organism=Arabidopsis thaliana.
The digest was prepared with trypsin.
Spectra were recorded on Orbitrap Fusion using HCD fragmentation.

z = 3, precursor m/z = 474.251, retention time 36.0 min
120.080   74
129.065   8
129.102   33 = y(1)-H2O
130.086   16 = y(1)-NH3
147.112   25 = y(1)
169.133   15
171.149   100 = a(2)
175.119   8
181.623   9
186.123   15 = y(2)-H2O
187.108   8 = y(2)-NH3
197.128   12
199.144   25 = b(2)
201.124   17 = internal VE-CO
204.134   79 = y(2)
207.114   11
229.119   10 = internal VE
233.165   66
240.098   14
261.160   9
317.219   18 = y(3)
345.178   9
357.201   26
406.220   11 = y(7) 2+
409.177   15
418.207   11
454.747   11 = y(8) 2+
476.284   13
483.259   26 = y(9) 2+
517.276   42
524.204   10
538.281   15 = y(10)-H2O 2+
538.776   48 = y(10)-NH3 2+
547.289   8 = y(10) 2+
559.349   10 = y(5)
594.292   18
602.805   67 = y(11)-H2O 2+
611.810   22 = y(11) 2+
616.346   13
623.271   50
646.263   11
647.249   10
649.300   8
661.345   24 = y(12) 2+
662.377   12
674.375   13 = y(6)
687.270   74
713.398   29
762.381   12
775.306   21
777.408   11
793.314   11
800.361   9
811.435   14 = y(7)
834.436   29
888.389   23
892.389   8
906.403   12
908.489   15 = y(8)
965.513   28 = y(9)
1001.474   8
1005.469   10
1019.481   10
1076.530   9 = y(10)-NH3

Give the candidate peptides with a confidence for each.
VVEQGPHDELLGK - 99%